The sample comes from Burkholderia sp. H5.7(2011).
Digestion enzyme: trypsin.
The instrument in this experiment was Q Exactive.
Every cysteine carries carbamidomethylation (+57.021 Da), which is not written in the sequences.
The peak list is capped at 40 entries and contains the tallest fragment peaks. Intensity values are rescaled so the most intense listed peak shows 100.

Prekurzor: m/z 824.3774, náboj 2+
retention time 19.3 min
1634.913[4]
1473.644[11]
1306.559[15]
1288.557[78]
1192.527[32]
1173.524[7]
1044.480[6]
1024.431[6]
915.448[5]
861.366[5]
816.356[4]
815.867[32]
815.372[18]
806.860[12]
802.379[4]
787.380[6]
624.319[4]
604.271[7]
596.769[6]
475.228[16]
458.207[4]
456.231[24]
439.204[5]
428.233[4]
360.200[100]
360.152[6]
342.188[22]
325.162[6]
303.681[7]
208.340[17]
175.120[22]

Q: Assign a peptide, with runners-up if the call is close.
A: AGGRNPAYQEEDGQR
Est. probability: 99%
Other possibilities: none

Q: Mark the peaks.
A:
mz,ion
175.120,y1
325.162,b4-NH3
342.188,b4
360.200,y3
428.233,a5
439.204,b5-NH3
456.231,b5
458.207,y4-NH3
475.228,y4
596.769,y10 2+
604.271,y5
624.319,b7
787.380,b8
815.372,prec-H2O 2+
815.867,prec-NH3 2+
861.366,y7
915.448,b9
1024.431,y8
1044.480,b10
1173.524,b11
1192.527,y10
1288.557,b12
1306.559,y11
1473.644,b14

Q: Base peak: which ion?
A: Peak m/z 360.200 -> y3: the last 3 residues (GQR), charge 1+.

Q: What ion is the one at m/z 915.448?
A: For m/z 915.448, the assignment is b9: the first 9 residues (AGGRNPAYQ), charge 1+.